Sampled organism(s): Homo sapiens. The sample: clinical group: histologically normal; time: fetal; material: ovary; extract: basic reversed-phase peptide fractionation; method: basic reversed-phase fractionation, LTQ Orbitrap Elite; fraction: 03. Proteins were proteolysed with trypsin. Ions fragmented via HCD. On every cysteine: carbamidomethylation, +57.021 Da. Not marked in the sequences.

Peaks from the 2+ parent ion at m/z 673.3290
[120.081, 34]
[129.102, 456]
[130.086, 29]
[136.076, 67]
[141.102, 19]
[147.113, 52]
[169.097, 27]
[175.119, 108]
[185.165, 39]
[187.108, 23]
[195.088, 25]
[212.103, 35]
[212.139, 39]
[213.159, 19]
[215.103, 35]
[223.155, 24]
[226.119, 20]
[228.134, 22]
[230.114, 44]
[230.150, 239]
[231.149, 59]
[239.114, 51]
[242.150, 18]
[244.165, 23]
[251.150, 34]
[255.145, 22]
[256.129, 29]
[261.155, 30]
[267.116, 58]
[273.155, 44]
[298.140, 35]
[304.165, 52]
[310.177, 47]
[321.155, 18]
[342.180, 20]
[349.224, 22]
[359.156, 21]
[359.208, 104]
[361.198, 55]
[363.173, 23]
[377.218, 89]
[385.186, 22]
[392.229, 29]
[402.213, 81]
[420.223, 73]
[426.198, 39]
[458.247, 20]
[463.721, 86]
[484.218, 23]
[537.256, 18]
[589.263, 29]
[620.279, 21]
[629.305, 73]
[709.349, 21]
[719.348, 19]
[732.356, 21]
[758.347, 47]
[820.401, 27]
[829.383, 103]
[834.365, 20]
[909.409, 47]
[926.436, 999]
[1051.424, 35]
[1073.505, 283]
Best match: [Carbamyl]-TKFPAEQYYR, very high
Modifications: carbamylation on the N-terminus
Calculated mass: 1344.6463 Da
Intensity explained: 54%
Bonds covered: 6 of 9
Species: Homo sapiens
Explained peaks: 926.436 -> y7, 1073.505 -> y8, 175.119 -> y1, 829.383 -> y6, 463.721 -> y7^2, 402.213 -> b3-H2O, 629.305 -> y4, 420.223 -> b3, 136.076 -> immonium Y, 909.409 -> y7-NH3, 758.347 -> y5, 273.155 -> b2, 426.198 -> int. PAEQ, 298.140 -> int. PAE, 120.081 -> immonium F, 256.129 -> b2-NH3, 589.263 -> int. PAEQY, 392.229 -> a3, 169.097 -> int. PA, 484.218 -> y3-NH3, 255.145 -> b2-H2O, 141.102 -> int. PA-CO, 321.155 -> y2-NH3, 537.256 -> y8^2